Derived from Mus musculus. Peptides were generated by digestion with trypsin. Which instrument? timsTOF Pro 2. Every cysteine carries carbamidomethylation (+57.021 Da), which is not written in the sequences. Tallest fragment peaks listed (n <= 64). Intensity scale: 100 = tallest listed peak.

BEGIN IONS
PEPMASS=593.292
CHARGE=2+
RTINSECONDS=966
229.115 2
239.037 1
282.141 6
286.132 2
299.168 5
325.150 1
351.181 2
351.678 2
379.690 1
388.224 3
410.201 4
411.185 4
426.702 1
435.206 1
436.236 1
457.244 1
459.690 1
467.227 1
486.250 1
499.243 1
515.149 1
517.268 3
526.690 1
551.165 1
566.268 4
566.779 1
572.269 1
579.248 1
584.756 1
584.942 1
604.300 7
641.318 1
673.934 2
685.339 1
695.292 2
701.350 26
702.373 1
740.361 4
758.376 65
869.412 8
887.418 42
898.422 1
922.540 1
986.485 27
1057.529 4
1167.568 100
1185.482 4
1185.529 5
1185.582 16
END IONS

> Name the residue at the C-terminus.
The residue is arginine (R).

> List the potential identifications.
QAVEGPSENVR
Match confidence: very high, 99%
Lower-ranked matches: none in contention

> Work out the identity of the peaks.
internal-VE 229.115
b3-NH3 282.141
b3 299.168
y6++ 351.181
y7++ 379.690
y3 388.224
b4-H2O 410.201
b4-NH3 411.185
y8-H2O++ 435.206
b5-H2O 467.227
y4 517.268
y5 604.300
y6 701.350
y7-H2O 740.361
y7 758.376
y8-H2O 869.412
y8 887.418
y9 986.485
y10 1057.529
precursor 1185.582

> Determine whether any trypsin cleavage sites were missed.
Missed sites: 0.

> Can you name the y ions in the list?
y3, y4, y5, y6, y7, y8, y9 and y10.

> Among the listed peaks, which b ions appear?
b3.

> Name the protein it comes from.
Cytochrome b-c1 complex subunit 1, mitochondrial (Uqcrc1, Q9CZ13), residues 199 to 209.